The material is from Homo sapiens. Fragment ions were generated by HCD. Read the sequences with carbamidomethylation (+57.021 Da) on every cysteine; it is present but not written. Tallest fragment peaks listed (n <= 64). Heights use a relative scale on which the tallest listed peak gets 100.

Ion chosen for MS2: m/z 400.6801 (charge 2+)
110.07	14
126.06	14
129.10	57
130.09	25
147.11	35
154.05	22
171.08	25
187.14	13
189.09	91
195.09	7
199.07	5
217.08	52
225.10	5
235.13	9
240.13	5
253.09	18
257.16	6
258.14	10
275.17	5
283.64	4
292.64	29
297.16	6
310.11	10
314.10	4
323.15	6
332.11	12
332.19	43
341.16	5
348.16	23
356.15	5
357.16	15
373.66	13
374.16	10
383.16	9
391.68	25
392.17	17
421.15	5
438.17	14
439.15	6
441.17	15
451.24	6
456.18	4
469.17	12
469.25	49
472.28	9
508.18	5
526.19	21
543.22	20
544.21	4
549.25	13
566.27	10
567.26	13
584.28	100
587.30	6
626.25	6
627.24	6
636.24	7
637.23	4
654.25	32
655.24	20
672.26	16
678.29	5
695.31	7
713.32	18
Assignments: 147.11 is y1, 275.17 is y2, 332.19 is y3, 469.25 is y4, 235.13 is y4 2+, 584.28 is y5, 292.64 is y5 2+, 713.32 is y6, 357.16 is y6 2+, 217.08 is b2, 332.11 is b3, 469.17 is b4, 526.19 is b5, 654.25 is b6, 129.10 is y1-H2O, 130.09 is y1-NH3, 257.16 is y2-H2O, 258.14 is y2-NH3, 451.24 is y4-H2O, 566.27 is y5-H2O, 283.64 is y5-H2O 2+, 695.31 is y6-H2O, 348.16 is y6-H2O 2+, 199.07 is b2-H2O, 314.10 is b3-H2O, 508.18 is b5-H2O, 636.24 is b6-H2O, 637.23 is b6-NH3, 189.09 is a2, 441.17 is a4, 626.25 is a6, 391.68 is parent-H2O 2+, 392.17 is parent-NH3 2+, 195.09 is internal HG, 225.10 is internal DH-CO, 253.09 is internal DH, 310.11 is internal DHG, 323.15 is internal HGQ, 438.17 is internal DHGQ, 110.07 is immonium H
What it could be:
1. SEDHGQK (confidence 0.99)
Modified residues: none; Theoretical neutral mass: 799.3460 Da; Precursor mass error: -0.5 ppm; Intensity explained: 77%; From protein: Kelch repeat and BTB domain-containing protein 3 (KBTBD3, Q8NAB2); Precursor neutral mass: 799.346 Da